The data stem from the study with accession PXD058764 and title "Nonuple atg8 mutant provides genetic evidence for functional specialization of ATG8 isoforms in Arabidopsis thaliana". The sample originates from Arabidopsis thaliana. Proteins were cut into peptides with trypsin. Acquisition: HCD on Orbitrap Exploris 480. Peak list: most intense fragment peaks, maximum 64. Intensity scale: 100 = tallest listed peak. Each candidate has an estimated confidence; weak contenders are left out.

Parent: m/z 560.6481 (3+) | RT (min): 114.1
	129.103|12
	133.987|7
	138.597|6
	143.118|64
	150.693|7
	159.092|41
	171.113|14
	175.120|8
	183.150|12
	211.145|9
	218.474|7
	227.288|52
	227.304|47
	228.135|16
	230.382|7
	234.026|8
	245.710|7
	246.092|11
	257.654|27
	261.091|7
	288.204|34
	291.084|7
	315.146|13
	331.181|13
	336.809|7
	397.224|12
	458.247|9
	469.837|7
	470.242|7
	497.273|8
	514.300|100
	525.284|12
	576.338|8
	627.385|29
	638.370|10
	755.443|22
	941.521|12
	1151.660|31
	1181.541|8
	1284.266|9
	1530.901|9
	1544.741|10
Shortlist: {"AVGMGIPLWQIPEIR": "50%", "AVGMGIPLWQIPELR": "50%"}
Observed mass: 1678.922 Da
Fragment matches (top candidate): y1 175.12; y2 288.20; y4 514.30; y4++ 257.65; y5 627.39; y6 755.44; y7 941.52; y9 1151.66; y9++ 576.34; b2 171.11; b3 228.14; y4-NH3 497.27; a2 143.12; IP-CO internal 183.15; IP internal 211.15; GMG internal 246.09; WQ internal 315.15; PLW internal 397.22; PLWQ internal 525.28; PLWQI internal 638.37; Imm-W 159.09